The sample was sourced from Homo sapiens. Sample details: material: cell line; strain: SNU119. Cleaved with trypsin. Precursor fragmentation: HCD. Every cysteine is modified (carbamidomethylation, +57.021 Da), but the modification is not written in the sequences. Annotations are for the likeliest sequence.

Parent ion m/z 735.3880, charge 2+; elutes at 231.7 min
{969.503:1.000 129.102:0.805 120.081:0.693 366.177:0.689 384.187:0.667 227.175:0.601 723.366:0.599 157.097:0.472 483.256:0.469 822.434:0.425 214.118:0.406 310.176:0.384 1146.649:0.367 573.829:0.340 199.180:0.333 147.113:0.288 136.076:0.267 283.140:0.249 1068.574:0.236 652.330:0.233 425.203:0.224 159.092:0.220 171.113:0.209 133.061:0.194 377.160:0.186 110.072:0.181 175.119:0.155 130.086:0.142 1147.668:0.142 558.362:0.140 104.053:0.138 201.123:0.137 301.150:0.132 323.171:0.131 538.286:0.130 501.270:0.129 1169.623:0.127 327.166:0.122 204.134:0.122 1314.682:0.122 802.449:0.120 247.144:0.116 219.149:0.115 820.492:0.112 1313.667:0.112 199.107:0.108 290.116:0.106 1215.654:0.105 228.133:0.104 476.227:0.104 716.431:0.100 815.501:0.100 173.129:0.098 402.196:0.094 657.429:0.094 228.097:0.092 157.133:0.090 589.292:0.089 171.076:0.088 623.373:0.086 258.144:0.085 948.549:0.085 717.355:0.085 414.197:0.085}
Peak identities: y1 147.113, y2 310.176, y3 425.203, y4 538.286, y5 652.330, y6 723.366, y7 822.434, y8 969.503, y9 1068.574, y10 1169.623, y12 1313.667, b1 157.097, b2 214.118, b3 301.150, b4 402.196, b5 501.270, y1-NH3 130.086, b3-H2O 283.140, b4-H2O 384.187, b5-H2O 483.256, a1 129.102, int VA 171.113, int TV-CO 173.129, int TV 201.123, int VF-CO 219.149, int NL 228.133, int VF 247.144, int ANLD 414.197, immonium F 120.081, immonium Y 136.076
Rank 1: (+43.01)-LGSTVFVANLDYK
Certainty: very strong
Other candidates: none close
Chemical formula: C67H104N16O21
Monoisotopic mass: 1468.7562 Da
Error: +3.6 ppm
Intensity explained: 61%
Organism: Homo sapiens